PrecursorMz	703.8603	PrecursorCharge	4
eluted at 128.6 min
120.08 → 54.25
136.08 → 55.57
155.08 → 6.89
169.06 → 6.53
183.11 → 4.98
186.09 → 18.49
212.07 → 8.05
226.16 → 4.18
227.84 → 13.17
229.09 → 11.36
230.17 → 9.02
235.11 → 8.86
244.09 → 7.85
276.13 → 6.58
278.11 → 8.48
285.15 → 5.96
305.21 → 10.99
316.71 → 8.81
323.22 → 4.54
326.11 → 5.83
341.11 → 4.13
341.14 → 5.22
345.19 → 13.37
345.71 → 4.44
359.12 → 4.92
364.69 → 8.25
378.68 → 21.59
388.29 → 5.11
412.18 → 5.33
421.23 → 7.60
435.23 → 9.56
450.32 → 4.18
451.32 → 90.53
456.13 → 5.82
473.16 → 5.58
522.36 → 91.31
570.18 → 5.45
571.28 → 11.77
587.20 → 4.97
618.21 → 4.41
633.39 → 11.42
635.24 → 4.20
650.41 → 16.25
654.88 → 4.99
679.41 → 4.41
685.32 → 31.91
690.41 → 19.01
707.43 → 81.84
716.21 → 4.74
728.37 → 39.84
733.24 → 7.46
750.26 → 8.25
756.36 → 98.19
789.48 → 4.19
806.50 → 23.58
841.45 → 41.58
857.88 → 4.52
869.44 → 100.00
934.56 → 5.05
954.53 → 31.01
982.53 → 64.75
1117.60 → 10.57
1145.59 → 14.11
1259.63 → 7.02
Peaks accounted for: 451.32 y1 +K[TMTpro], 226.16 y1++, 522.36 y2 +A, 650.41 y3 +Q, 707.43 y4 +G, 806.50 y5 +V, 934.56 y6 +Q, 345.19 b3 +TSR, 571.28 b5 +PE, 685.32 b6 +N, 756.36 b7 +A, 378.68 b7++, 869.44 b8 +I, 435.23 b8++, 982.53 b9 +I, 1145.59 b10 +Y, 1259.63 b11 +N, 633.39 y3-NH3, 690.41 y4-NH3, 345.71 y4-NH3++, 789.48 y5-NH3, 857.88 b15-NH3++, 728.37 a7, 841.45 a8, 954.53 a9, 1117.60 a10, 186.09 internal-NA, 229.09 internal-NN, 244.09 internal-EN, 276.13 internal-FQ, 278.11 internal-YN, 285.15 internal-QVG, 341.11 internal-NED-H2O, 341.14 internal-PEN, 359.12 internal-NED, 412.18 internal-PENA, 473.16 internal-NNED, 120.08 imm F, 136.08 imm Y, 305.21 cleaved tag
Possible identities:
#1 TSRPENAIIYNNNEDFQVGQAK[TMTpro] 99%
Mods: a TMTpro tag on K22
Mass error: +0.3 ppm
Backbone bonds with an ion: 14 of 21
From protein: Transketolase (TKT, P29401)
Organism: Homo sapiens
Neutral mass: 2811.412 Da

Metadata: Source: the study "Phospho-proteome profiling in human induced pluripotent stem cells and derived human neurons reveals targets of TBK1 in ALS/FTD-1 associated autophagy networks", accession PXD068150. The biological material was derived from Homo sapiens. Proteins were digested with trypsin. Note that fragmentation was by HCD.